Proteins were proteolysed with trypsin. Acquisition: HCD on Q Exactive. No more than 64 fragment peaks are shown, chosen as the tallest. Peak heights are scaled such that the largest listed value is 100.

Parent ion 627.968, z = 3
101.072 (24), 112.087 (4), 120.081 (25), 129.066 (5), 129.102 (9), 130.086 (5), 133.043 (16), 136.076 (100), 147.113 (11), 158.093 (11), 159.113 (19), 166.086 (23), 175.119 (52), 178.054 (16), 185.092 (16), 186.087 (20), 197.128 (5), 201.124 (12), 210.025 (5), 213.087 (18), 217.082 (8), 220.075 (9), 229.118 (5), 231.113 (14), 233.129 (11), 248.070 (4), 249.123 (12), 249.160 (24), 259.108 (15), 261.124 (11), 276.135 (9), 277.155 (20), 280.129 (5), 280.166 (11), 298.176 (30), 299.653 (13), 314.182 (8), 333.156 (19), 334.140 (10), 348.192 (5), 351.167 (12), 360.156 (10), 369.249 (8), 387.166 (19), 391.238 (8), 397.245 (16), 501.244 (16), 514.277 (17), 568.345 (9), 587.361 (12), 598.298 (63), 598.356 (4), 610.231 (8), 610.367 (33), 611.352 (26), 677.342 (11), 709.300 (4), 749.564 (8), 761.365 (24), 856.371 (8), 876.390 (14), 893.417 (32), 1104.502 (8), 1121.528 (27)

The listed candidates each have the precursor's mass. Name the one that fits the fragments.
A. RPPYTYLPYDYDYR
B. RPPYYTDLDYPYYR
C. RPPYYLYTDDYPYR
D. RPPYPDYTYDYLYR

B (RPPYYTDLDYPYYR). Ion types: b and y; matched: 3 for A, 11 for B, 5 for C and 2 for D.

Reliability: secure, 99%
Matched peaks:
mz,ion
136.076,imm(Y)
598.298,y4
175.119,y1
893.417,b7
1121.528,b9
761.365,y5
514.277,b4
501.244,y3
876.390,y6
299.653,y4^2
677.342,b5
158.093,y1-NH3
1104.502,y8
112.087,imm(R-NH3)